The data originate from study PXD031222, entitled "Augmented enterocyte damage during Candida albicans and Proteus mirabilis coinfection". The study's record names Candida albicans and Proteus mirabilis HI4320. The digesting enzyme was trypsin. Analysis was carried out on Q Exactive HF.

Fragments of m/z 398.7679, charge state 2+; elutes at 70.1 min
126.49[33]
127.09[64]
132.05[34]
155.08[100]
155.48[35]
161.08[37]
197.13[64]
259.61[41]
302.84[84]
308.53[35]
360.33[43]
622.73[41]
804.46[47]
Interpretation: VPIVLQK, probability 0.60
Peak labels: 197.13 b2